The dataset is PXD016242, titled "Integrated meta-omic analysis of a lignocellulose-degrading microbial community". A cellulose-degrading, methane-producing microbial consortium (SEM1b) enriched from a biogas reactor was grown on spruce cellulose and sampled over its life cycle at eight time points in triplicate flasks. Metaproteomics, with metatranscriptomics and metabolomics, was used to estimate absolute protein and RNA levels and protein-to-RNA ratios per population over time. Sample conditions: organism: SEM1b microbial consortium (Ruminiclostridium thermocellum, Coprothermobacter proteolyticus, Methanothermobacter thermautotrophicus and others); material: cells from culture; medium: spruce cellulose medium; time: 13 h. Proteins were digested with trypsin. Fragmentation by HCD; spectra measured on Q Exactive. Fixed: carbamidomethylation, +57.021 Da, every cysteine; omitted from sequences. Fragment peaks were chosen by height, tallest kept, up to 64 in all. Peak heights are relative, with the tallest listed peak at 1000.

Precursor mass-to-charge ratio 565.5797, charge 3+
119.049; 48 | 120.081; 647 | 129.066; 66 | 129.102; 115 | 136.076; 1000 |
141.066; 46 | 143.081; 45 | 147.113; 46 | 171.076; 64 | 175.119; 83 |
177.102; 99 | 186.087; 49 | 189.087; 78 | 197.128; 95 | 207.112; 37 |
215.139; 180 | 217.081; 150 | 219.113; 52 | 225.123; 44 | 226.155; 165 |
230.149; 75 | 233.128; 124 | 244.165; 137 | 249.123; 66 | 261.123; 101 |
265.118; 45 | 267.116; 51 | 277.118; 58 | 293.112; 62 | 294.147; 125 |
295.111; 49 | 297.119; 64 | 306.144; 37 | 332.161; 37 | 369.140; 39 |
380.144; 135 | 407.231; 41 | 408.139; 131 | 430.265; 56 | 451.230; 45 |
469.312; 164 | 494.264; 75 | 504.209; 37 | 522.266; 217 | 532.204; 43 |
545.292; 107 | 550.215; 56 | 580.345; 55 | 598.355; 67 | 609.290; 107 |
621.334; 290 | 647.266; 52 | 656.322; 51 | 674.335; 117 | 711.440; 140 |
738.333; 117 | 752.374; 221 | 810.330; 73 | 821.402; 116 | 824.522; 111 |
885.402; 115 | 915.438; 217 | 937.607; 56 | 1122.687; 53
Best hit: AAYEDPYFEDSLM(+15.99)K 99%
Molecular formula: C76H107N15O27S
Calculated mass: 1693.7182 Da
Precursor error: -0.5 ppm
Measured neutral mass: 1693.717 Da
Order not fixed by the main ion series: E4-D5
Fragment ions: 120.081 (immonium F); 129.102 (y1-H2O); 136.076 (immonium Y); 143.081 (b2); 147.113 (y1); 230.149 (y2-CH4SO); 277.118 (y2-NH3); 294.147 (y2); 306.144 (b3); 407.231 (y3); 408.139 (int YED); 430.265 (y4-CH4SO); 494.264 (y4); 532.204 (b5-H2O); 545.292 (y5-CH4SO); 550.215 (b5); 609.290 (y5); 647.266 (b6); 674.335 (y6-CH4SO); 738.333 (y6); 810.330 (b7); 821.402 (y7-CH4SO); 885.402 (y7)
Likely co-fragmented peptide: TDYMVAFER [z=2] - 175.119 (y1); 217.081 (b2); 380.144 (b3); 451.230 (y3); 522.266 (y4); 621.334 (y5); 752.374 (y6); 915.438 (y7)